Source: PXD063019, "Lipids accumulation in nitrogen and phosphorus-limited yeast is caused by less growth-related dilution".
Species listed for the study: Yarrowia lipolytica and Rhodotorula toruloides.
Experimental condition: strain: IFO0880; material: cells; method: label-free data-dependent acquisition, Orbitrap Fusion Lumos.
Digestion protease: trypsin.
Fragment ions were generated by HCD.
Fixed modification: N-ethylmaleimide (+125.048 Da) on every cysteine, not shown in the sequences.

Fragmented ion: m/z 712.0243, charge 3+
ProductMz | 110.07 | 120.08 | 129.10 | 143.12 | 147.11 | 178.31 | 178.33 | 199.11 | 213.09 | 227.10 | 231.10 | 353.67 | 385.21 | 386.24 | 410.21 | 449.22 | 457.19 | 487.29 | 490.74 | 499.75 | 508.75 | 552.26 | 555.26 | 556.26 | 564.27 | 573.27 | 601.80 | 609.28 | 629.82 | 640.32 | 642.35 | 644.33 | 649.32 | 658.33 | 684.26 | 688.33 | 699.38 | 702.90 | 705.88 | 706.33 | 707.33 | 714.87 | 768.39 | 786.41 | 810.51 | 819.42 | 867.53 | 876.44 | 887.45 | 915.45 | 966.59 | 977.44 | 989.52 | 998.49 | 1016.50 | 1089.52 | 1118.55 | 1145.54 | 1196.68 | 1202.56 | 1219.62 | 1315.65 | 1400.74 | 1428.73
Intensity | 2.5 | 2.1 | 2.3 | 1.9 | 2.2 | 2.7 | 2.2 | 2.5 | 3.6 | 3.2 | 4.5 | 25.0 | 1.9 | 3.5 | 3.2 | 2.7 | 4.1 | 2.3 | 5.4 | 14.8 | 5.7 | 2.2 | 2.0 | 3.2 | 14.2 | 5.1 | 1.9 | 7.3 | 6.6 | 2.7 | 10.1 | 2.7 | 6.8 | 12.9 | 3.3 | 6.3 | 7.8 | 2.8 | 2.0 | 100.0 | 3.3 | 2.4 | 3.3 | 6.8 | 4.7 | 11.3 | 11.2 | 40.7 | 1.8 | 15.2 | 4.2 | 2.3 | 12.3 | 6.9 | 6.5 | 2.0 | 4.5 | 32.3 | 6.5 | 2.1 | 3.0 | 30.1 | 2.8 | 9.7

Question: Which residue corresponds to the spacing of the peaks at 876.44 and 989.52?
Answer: Between the peaks lies a gap of 113.08, matching leucine or isoleucine (L/I), for which the residue mass is 113.08.

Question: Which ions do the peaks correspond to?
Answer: {"y1": 147.11, "y6": 552.26, "y7": 609.28, "y8": 706.33, "y8²⁺": 353.67, "y9": 819.42, "y9²⁺": 410.21, "y10": 876.44, "y11": 989.52, "y13": 1219.62, "b3": 385.21, "b6": 642.35, "b7": 699.38, "b8": 786.41, "b9": 915.45, "b10": 1016.50, "b10²⁺": 508.75, "b11": 1145.54, "b11²⁺": 573.27, "b12²⁺": 629.82, "b13": 1315.65, "b13²⁺": 658.33, "b14": 1428.73, "b14²⁺": 714.87, "y1-H2O": 129.10, "y8-H2O": 688.33, "y13-NH3²⁺": 601.80, "b8-H2O": 768.39, "b9-H2O²⁺": 449.22, "b10-H2O": 998.49, "b10-H2O²⁺": 499.75, "b11-H2O²⁺": 564.27, "b13-H2O²⁺": 649.32, "a9": 887.45, "a14": 1400.74, "internal ET-H2O": 213.09, "internal ET": 231.10}

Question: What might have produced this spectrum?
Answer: RIDSGLGSETELGLPGSGSSSK
ID confidence: 99%

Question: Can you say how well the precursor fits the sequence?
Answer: The m/z should be 712.0256 in theory, so the error is -1.8 ppm.

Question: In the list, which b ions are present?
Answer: b3, b6, b7, b8, b9, b10, b11, b12, b13 and b14.

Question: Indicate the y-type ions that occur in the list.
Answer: y1, y6, y7, y8, y9, y10, y11 and y13.